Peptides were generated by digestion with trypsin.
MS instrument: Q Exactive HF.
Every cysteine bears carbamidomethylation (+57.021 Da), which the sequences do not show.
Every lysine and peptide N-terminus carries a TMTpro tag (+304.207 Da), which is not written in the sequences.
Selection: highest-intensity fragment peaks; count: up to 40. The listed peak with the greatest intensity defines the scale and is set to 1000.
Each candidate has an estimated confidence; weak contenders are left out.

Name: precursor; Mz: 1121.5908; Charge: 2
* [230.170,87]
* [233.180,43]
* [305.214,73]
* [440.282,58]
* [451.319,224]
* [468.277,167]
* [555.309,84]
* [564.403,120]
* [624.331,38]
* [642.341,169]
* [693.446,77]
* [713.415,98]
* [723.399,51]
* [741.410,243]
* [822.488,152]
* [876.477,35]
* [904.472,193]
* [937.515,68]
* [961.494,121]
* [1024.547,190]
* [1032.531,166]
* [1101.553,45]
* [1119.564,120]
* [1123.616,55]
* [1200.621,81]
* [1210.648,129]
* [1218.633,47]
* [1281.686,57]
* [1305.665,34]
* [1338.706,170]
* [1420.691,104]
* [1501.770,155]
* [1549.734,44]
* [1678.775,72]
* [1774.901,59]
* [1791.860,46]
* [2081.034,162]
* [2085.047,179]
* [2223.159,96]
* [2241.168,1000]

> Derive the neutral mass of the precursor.
In daltons, 2241.167, from (m/z − 1.00728) × 2.

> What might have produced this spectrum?
1. YSSVYGASVSDEELK	very high

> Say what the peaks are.
305.214 -> tag ion, 440.282 -> a1, 451.319 -> y1, 468.277 -> b1, 555.309 -> b2, 564.403 -> y2, 624.331 -> b3-18, 642.341 -> b3, 693.446 -> y3, 713.415 -> a4, 723.399 -> b4-18, 741.410 -> b4, 822.488 -> y4, 876.477 -> a5, 904.472 -> b5, 937.515 -> y5, 961.494 -> b6, 1024.547 -> y6, 1032.531 -> b7, 1101.553 -> b8-18, 1119.564 -> b8, 1123.616 -> y7, 1200.621 -> b9-18, 1210.648 -> y8, 1218.633 -> b9, 1281.686 -> y9, 1305.665 -> b10, 1338.706 -> y10, 1420.691 -> b11, 1501.770 -> y11, 1549.734 -> b12, 1678.775 -> b13, 1774.901 -> y14, 1791.860 -> b14

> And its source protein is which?
Coiled-coil-helix-coiled-coil-helix domain containing 3 (Chchd3, A0A8I6AD55), residues 49 to 63; it is shared, with other genes numbering 1.